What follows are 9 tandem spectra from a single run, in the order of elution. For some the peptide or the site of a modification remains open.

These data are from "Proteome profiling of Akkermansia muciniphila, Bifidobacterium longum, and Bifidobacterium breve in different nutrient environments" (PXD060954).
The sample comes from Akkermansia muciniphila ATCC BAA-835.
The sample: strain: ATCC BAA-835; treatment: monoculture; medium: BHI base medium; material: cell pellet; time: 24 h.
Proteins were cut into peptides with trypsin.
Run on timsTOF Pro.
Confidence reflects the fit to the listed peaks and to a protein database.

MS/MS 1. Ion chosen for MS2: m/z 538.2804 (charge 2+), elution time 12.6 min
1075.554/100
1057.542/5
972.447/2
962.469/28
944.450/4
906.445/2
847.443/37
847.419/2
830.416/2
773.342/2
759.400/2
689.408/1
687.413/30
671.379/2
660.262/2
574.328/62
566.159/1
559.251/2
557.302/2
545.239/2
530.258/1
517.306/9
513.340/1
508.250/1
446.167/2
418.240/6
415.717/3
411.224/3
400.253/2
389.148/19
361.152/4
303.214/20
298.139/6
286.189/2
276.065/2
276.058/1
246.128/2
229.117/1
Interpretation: LDC[Carbamidomethyl]LGVDKR (near certain)
Modifications: carbamidomethylation on C3
Backbone bonds with an ion: 7 of 8
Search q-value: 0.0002
Measured neutral mass: 1074.546 Da
What each peak is: 229.117: b2, 276.065: int. DC[Carbamidomethyl], 286.189: y2-NH3, 303.214: y2, 361.152: a3, 389.148: b3, 415.717: y7-NH3++, 418.240: y3, 446.167: int. DC[Carbamidomethyl]LG, 517.306: y4, 557.302: y5-NH3, 559.251: b5, 574.328: y5, 687.413: y6, 773.342: b7, 830.416: y7-NH3, 847.443: y7, 944.450: y8-H2O, 962.469: y8, 1075.554: prec

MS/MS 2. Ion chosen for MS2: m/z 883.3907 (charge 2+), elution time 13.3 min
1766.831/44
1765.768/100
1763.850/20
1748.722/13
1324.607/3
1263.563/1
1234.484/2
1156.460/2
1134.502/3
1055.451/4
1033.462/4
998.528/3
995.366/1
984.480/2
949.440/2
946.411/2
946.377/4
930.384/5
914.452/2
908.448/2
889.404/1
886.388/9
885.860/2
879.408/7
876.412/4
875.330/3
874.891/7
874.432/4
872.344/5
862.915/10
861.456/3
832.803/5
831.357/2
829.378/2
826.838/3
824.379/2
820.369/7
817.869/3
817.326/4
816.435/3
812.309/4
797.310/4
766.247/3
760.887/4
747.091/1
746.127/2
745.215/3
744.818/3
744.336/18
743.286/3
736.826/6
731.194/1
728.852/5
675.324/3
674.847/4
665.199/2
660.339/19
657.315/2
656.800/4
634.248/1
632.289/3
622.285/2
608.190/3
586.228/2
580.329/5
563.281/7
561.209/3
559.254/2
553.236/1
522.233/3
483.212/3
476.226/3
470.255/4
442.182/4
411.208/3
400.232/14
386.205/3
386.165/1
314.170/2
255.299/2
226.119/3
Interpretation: MFPQQEQGC[Carbamidomethyl]PYPGAR (near certain)
Modifications: carbamidomethylation on C9
Backbone bonds with an ion: 7 of 14
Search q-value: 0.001
Measured neutral mass: 1764.767 Da
What each peak is: 400.232: y4, 632.289: b5, 660.339: y6, 744.336: y13++, 817.869: y14++, 820.369: y7, 872.344: b7-NH3, 874.891: prec-NH3++, 889.404: b7, 946.411: b8, 1134.502: y10

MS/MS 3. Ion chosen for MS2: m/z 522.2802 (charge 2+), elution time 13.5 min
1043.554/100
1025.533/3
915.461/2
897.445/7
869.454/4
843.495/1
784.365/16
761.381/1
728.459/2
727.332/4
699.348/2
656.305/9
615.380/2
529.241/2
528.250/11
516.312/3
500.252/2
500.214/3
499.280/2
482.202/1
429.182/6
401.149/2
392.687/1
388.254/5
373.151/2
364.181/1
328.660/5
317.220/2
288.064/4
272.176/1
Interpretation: M[Oxidation]AD[Dehydrated]IVQAGLK (likely)
Measured neutral mass: 1042.546 Da
What each peak is: 317.220: y3, 388.254: y4, 429.182: b4, 499.280: y5-NH3, 500.252: a5, 516.312: y5, 528.250: b5, 615.380: y6, 656.305: b6, 699.348: a7, 727.332: b7, 728.459: y7, 784.365: b8, 869.454: a9, 897.445: b9, 1043.554: prec

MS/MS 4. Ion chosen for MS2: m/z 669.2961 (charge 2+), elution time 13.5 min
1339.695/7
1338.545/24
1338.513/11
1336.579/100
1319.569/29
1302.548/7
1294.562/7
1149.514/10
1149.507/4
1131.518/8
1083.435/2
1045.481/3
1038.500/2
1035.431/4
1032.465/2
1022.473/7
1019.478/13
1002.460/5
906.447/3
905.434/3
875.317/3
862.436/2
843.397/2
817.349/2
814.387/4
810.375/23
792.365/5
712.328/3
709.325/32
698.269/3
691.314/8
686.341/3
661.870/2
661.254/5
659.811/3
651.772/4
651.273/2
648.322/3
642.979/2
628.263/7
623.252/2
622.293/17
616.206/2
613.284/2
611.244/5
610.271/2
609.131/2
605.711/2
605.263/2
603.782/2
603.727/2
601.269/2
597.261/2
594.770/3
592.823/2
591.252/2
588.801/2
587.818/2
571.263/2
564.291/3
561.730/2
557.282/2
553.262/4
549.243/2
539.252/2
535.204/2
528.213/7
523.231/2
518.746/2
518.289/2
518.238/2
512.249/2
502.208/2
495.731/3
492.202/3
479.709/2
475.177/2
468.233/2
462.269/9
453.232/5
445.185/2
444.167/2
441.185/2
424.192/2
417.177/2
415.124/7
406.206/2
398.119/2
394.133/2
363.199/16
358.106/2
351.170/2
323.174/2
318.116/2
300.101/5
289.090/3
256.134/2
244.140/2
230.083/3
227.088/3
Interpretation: GMEN[Ammonia-loss]LTSC[Carbamidomethyl]VTSR (likely)
Measured neutral mass: 1336.578 Da
What each peak is: 244.140: y2-H2O, 300.101: b3-H2O, 318.116: b3, 358.106: int. MEN[Ammonia-loss], 363.199: y3, 415.124: b4, 453.232: y8-H2O++, 462.269: y4, 528.213: b5, 605.263: y5-NH3, 611.244: b6-H2O, 622.293: y5, 691.314: y6-H2O, 698.269: b7-H2O, 709.325: y6, 792.365: y7-H2O, 810.375: y7, 905.434: y8-H2O, 906.447: y8-NH3, 1002.460: y9-H2O, 1131.518: y10-H2O, 1149.514: y10

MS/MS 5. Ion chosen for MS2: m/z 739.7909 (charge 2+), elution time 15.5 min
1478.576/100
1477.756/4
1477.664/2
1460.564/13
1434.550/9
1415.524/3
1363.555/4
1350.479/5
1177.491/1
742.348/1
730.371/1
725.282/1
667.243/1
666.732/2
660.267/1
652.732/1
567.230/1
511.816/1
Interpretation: DGEIMDTMVGASSK with a calcium ion in place of two protons (+37.947 Da); the site is not settled (toss-up)
Measured neutral mass: 1477.567 Da
What each peak is: 1177.491: y11, 1363.555: y13, 1478.576: prec

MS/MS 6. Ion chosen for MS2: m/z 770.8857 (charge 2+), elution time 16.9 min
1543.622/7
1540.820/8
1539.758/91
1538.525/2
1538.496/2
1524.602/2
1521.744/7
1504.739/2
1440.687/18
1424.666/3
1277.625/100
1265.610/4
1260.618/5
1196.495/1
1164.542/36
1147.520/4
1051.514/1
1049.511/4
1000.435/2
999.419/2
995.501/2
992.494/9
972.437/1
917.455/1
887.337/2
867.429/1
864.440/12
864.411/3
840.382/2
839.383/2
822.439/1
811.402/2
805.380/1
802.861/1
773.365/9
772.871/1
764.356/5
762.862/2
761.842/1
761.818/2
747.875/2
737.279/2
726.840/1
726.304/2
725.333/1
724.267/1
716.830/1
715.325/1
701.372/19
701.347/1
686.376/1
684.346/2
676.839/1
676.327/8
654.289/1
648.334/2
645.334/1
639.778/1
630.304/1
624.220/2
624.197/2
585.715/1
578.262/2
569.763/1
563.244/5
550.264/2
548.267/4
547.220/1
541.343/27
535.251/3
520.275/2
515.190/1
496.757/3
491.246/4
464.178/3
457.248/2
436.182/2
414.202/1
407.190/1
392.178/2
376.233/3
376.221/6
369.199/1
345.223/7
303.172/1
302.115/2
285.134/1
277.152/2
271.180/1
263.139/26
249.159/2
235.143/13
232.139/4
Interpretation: VYIN[Deamidated]GQYC[Carbamidomethyl]PVLGR via the M+1 peak (very likely)
Modifications: deamidation on N4 and carbamidomethylation on C8
Backbone bonds with an ion: 10 of 12
Measured neutral mass: 1539.757 Da (M+1 peak)
What each peak is: 232.139: y2, 235.143: a2, 249.159: int. YI-CO, 263.139: b2, 277.152: int. YI, 345.223: y3, 376.221: b3, 392.178: int. YIN[Deamidated], 464.178: int. N[Deamidated]GQY, 491.246: b4, 520.275: a5, 541.343: y5, 548.267: b5, 648.334: a6, 676.327: b6, 684.346: y6-NH3, 701.372: y6, 839.383: b7, 840.382: b7 isotope, 864.440: y7, 992.494: y8, 999.419: b8, 1049.511: y9, 1147.520: y10-NH3, 1164.542: y10, 1277.625: y11, 1440.687: y12, 1539.758: prec

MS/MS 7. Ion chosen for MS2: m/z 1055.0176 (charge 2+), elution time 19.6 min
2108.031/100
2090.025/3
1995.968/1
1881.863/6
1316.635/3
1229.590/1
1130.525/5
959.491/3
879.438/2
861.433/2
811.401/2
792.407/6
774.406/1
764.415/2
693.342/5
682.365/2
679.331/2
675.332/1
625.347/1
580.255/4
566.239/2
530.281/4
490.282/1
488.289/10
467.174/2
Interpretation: LITSDYVSVGDFEGHPMLK via the M+1 peak (near certain)
Modifications: none
Backbone bonds with an ion: 10 of 18
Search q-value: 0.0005
Measured neutral mass: 2108.021 Da (M+1 peak)
What each peak is: 467.174: int. TSDY, 488.289: y4, 530.281: b5, 625.347: y5, 675.332: b6-H2O, 682.365: y6, 693.342: b6, 764.415: a7, 774.406: b7-H2O, 792.407: b7, 811.401: y7, 861.433: b8-H2O, 879.438: b8, 1130.525: y10, 1229.590: y11, 1316.635: y12, 1881.863: y17, 2108.031: prec

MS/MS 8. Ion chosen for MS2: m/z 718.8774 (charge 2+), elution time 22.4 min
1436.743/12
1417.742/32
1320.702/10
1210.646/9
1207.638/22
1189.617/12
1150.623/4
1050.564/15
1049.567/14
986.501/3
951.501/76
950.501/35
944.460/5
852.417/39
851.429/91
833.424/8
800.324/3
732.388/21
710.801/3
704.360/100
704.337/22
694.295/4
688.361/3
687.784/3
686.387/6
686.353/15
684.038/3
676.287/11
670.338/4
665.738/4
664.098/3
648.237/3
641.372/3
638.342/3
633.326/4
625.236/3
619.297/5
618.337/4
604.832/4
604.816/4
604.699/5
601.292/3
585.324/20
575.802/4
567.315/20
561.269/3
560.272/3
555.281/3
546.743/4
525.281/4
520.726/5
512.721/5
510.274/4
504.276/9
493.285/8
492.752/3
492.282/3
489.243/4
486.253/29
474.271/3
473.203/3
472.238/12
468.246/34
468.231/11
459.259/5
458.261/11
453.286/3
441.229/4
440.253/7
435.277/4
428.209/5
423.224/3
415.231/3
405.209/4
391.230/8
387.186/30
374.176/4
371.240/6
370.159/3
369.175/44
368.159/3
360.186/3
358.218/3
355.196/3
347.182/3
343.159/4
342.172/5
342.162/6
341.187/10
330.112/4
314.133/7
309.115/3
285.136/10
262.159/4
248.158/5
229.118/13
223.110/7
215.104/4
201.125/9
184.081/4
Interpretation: DIGTVVFPDTPFK via the M+1 peak (near certain)
Modifications: none
Backbone bonds with an ion: 9 of 12
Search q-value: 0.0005
Measured neutral mass: 1435.740 Da (M+1 peak)
What each peak is: 201.125: a2, 229.118: b2, 314.133: int. PDT, 369.175: b4-H2O, 387.186: b4, 391.230: y3, 458.261: a5, 468.246: b5-H2O, 474.271: y4-H2O, 486.253: b5, 492.282: y4, 525.281: y9++, 567.315: b6-H2O, 575.802: y10++, 585.324: b6, 686.353: y6-H2O, 704.360: y6, 732.388: b7, 833.424: y7-H2O, 851.429: y7, 944.460: b9, 950.501: y8, 951.501: y8 isotope, 1049.567: y9, 1050.564: y9 isotope, 1150.623: y10, 1189.617: y11-H2O, 1207.638: y11, 1320.702: y12

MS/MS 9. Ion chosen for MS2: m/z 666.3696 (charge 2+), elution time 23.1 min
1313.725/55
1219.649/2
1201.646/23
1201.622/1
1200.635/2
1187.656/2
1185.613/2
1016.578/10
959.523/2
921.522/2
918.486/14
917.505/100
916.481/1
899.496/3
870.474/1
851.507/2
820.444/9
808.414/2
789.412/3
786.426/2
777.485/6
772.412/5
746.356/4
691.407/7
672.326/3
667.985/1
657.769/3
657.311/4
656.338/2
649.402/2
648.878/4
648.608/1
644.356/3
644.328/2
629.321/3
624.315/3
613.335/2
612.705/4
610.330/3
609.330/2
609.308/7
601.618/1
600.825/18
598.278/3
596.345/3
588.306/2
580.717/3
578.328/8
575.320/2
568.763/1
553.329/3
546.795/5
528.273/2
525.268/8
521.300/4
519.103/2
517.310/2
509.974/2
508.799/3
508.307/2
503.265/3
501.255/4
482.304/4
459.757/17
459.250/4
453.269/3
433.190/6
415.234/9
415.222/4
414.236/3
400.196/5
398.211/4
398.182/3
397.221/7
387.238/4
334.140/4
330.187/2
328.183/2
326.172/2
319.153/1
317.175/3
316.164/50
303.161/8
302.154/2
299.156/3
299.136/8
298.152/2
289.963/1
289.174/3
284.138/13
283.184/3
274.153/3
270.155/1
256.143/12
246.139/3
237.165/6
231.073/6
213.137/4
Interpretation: IW[Oxidation]VPELGQFVK (likely)
Measured neutral mass: 1330.725 Da
What each peak is: 298.152: b2-H2O, 316.164: b2, 326.172: int. VPE, 387.238: a3, 397.221: b3-H2O, 415.234: b3, 459.250: y8++, 508.799: y9++, 521.300: y4, 578.328: y5, 600.825: y10-H2O++, 691.407: y6, 820.444: y7, 899.496: y8-H2O, 917.505: y8, 1016.578: y9, 1185.613: b10, 1200.635: y10-H2O, 1201.622: y10-NH3